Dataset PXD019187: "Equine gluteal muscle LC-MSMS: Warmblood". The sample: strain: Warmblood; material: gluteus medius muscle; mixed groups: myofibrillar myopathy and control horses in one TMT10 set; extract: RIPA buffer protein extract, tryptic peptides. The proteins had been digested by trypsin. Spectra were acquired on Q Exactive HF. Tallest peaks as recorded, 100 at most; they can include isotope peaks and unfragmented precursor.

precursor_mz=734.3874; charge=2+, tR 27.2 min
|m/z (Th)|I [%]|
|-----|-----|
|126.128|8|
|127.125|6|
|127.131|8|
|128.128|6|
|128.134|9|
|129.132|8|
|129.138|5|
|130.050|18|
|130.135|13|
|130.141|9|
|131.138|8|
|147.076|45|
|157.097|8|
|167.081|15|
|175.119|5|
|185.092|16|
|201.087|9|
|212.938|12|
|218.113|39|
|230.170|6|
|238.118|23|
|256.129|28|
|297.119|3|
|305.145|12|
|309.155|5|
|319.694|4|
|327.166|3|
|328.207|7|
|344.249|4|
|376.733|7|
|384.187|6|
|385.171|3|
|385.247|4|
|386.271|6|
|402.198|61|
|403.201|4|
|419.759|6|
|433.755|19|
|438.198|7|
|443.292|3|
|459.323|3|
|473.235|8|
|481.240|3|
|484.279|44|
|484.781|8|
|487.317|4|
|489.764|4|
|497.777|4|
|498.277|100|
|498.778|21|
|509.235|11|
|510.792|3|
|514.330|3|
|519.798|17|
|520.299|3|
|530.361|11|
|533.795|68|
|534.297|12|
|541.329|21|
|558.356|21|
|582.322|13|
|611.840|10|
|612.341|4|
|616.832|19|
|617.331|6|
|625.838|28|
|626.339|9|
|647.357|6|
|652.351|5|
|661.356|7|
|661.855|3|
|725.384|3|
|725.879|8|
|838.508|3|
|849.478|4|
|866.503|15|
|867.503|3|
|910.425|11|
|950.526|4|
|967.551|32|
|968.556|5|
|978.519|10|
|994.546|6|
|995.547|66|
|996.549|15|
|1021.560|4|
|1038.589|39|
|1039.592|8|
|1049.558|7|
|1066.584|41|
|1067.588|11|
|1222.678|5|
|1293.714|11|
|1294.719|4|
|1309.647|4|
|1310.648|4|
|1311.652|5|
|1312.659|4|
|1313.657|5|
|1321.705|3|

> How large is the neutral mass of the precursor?
It is 1466.760 Da, since (m/z − 1.00728) × 2 gives that value.

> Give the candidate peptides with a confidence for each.
(tmt)-RTAPPNEAPSAQ [firm, 99%]

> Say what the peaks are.
147.076: y1; 218.113: y2; 305.145: y3; 402.198: y4; 473.235: y5; 910.425: y9; 386.271: b1; 487.317: b2; 558.356: b3; 866.503: b6; 433.755: b6^2; 995.547: b7; 498.277: b7^2; 1066.584: b8; 533.795: b8^2; 582.322: b9^2; 625.838: b10^2; 1321.705: b11; 661.356: b11^2; 201.087: y2-NH3; 384.187: y4-H2O; 385.171: y4-NH3; 541.329: b3-NH3; 849.478: b6-NH3; 978.519: b7-NH3; 489.764: b7-NH3^2; 1049.558: b8-NH3; 616.832: b10-H2O^2; 652.351: b11-H2O^2; 459.323: a2; 530.361: a3; 838.508: a6; 967.551: a7; 1038.589: a8; 1293.714: a11; 725.384: prec-H2O^2; 725.879: prec-NH3^2; 157.097: internal PS-CO; 167.081: internal PS-H2O; 185.092: internal PS; 238.118: internal APS-H2O; 256.129: internal APS; 309.155: internal PPN; 327.166: internal APSA; 438.198: internal PPNE; 509.235: internal PPNEA; 230.170: intact tag; 126.128: reporter ion; 127.125: reporter ion; 127.131: reporter ion; 128.128: reporter ion; 128.134: reporter ion; 129.132: reporter ion; 129.138: reporter ion; 130.135: reporter ion; 130.141: reporter ion; 131.138: reporter ion; 403.201: y4+i; 498.778: b7^2+i; 534.297: b8^2+i; 617.331: b10-H2O^2+i; 626.339: b10^2+i; 661.855: b11^2+i; 867.503: b6+i; 968.556: a7+i; 996.549: b7+i; 1039.592: a8+i; 1067.588: b8+i; 1294.719: a11+i

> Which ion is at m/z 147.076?
That's y1 at m/z 147.076, in other words the last residue (Q), charge 1+.